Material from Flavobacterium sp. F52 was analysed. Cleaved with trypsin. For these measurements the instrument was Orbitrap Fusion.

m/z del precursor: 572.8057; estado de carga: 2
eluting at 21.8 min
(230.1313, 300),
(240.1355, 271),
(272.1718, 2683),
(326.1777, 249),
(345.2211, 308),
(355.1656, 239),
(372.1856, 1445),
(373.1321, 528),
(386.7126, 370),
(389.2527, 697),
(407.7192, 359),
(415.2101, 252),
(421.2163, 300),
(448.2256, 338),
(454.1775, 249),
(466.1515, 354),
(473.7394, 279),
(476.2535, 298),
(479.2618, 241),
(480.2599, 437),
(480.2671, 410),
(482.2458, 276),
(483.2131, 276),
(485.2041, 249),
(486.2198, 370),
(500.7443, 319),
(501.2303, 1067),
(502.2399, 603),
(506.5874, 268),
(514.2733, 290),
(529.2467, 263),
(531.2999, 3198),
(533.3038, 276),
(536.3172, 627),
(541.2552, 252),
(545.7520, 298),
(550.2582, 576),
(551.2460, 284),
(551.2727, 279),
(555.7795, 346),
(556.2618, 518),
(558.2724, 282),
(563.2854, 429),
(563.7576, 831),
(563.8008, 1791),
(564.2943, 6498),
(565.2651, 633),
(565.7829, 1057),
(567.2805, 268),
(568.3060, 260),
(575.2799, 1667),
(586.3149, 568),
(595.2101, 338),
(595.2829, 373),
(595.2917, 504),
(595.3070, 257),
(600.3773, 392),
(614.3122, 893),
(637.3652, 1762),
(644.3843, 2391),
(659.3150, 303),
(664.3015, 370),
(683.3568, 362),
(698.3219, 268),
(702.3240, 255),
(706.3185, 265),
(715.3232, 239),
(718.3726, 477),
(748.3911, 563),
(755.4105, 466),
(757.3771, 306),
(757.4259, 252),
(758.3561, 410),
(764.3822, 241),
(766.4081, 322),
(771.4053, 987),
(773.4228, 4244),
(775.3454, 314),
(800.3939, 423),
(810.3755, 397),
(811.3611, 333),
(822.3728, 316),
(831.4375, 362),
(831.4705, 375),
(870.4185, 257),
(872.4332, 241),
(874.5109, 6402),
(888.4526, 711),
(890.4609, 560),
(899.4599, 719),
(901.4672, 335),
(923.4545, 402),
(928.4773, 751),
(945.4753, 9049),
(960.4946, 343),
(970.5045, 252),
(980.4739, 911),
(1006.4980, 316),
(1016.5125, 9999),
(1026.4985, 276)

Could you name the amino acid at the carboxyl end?
Arginine (R).

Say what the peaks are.
- b3-NH3, 240.14
- y3, 345.22
- b4-NH3, 355.17
- b4, 372.19
- int(AGDE), 373.13
- b5-H2O, 483.21
- b5, 501.23
- y4-NH3, 514.27
- y4, 531.30
- precursor-H2O²⁺, 563.80
- precursor-NH3²⁺, 564.29
- a6, 586.31
- b6, 614.31
- y5, 644.38
- y6-H2O, 755.41
- y6, 773.42
- b7, 800.39
- y7, 888.45
- b8, 899.46
- y8, 945.48
- b9, 970.50
- y9, 1016.51

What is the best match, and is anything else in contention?
KAGDEIWVAR
Match probability: 99%
Competing matches: none